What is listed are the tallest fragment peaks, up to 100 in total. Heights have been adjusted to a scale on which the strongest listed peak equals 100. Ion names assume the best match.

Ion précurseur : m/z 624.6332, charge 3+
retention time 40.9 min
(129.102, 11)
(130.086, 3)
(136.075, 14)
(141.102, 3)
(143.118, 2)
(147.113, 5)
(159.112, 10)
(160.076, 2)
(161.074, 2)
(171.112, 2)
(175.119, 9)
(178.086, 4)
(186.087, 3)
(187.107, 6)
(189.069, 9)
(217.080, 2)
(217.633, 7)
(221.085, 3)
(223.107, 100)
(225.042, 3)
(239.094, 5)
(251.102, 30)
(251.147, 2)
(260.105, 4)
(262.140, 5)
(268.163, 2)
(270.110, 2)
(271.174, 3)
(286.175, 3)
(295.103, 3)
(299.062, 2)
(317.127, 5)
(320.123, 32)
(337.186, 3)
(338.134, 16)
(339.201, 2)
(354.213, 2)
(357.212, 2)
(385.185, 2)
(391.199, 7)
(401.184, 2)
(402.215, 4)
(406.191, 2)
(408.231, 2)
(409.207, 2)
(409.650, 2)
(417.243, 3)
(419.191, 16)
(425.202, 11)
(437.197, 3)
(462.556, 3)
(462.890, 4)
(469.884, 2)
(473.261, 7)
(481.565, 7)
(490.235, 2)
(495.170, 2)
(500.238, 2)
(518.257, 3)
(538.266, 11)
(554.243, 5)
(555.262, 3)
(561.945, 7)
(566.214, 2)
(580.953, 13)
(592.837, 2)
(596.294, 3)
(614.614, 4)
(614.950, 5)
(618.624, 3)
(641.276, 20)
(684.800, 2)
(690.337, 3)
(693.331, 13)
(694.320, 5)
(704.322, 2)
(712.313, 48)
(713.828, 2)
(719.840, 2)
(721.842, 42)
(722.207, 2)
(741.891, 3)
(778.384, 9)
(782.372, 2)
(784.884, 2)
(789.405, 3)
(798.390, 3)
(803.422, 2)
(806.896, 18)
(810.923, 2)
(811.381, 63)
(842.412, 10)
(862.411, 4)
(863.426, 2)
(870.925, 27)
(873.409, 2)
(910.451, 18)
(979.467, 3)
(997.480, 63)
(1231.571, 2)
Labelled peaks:
- y1, 175.119
- y3, 417.243
- y6, 690.337
- y7, 789.405
- y8(2+), 473.261
- y10(2+), 596.294
- y12(2+), 693.331
- y13(2+), 721.842
- y14(2+), 778.384
- y15(2+), 806.896
- y15(3+), 538.266
- y16(2+), 842.412
- y16(3+), 561.945
- y17(2+), 870.925
- y17(3+), 580.953
- b2, 189.069
- b3, 260.105
- b4, 317.127
- y11-NH3, 1231.571
- y15-NH3(2+), 798.390
- y17-NH3(2+), 862.411
- a2, 161.074
- prec-H2O(3+), 618.624
- internal GAG, 186.087
Plausible peptides:
1. MGAGLGHGMDRVGSEIER (prob. 99%)
Chemical formula: C75H126N26O26S2
Share of listed intensity explained: 25%
Backbone bonds with an ion: 12 of 17
Taxon: Mus musculus
Precursor neutral mass: 1870.878 Da
Order taken from the database: H7-G8, M9-D10, G13-E15, I16-E17
Likely interfering peptide: SYSVVASEYDK/2 at m/z 624.29, with y1 147.113, b2 251.102, y2 262.140, b3 338.134, y3 425.202, y4 554.243, y5 641.276, y6 712.313, y7 811.381, y8 910.451, y9 997.480

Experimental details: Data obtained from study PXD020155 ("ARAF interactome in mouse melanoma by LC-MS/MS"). This sample is of Mus musculus origin. Sample conditions: strain: NRAS-mutated mouse melanoma cells; material: cultured melanoma cells; medium: HAM F-12 with 10% fetal bovine serum; extract: anti-ARAF immunoprecipitation, on-bead tryptic digest. Proteins were digested with trypsin. Spectra were acquired by HCD fragmentation; the instrument was Q Exactive HF-X.